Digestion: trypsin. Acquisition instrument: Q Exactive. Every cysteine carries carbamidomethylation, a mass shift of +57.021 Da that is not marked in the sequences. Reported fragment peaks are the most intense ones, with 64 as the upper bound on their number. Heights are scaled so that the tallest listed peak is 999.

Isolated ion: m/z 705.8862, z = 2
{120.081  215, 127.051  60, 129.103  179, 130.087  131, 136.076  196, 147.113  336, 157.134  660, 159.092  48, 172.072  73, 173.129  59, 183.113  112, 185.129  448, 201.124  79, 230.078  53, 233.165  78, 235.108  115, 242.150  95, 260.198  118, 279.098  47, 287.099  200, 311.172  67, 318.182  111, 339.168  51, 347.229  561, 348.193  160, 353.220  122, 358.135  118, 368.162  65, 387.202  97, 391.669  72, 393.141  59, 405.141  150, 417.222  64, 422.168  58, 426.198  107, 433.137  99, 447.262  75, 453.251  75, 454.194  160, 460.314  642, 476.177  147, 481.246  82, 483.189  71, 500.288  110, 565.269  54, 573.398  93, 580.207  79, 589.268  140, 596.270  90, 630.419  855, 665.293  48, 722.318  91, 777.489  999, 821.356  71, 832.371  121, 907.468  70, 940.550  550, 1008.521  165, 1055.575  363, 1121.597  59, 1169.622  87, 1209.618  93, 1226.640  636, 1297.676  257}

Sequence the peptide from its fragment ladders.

Precursor record: m/z 705.8862 | charge 2+ | neutral mass 1409.758 Da.

From a start of water plus a proton (19.018), the y ions read from the C-terminal end:
y1 147.113: +128.095 = K
y2 260.198: +113.085 = L/I
y3 347.229: +87.031 = S
y4 460.314: +113.085 = L/I
y5 573.398: +113.084 = L/I
y6 630.419: +57.021 = G
y7 777.489: +147.070 = F
y8 940.550: +163.061 = Y
y9 1055.575: +115.025 = D
y10 1169.622: +114.047 = N
y11 1226.640: +57.018 = G
y12 1297.676: +71.036 = A
MH+ - last y ion: 113.09 = L/I

The b ladder begins at 1.007 (a proton) and is read from the N-terminus:
b2 185.129: +184.122 = possibly A + L/I (order not shown)
b3 242.150: +57.021 = G

Record: peptide LAGNDYFGIISIK, matched; mass 1409.755 Da, calculated. The ladders do not distinguish L from I.

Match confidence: 0.99
Explained peaks: 777.489 is y7+, 630.419 is y6+, 157.134 is a2+, 460.314 is y4+, 1226.640 is y11+, 347.229 is y3+, 940.550 is y8+, 185.129 is b2+, 1055.575 is y9+, 147.113 is y1+, 1297.676 is y12+, 120.081 is imm(F), 287.099 is int GND, 136.076 is imm(Y), 129.103 is y1-H2O+, 454.194 is b5-NH3+, 130.087 is y1-NH3+, 260.198 is y2+, 358.135 is int AGND, 183.113 is int IS-H2O, 318.182 is int FGI, 242.150 is b3+, 1209.618 is y11-NH3+, 573.398 is y5+, 1169.622 is y10+, 481.246 is int YFGI, 201.124 is int IS, 172.072 is int GN, 483.189 is int DYFG, 368.162 is int YFG, 393.141 is int NDY, 173.129 is int IS-CO, 230.078 is int ND, 339.168 is b4-NH3+, 279.098 is int DY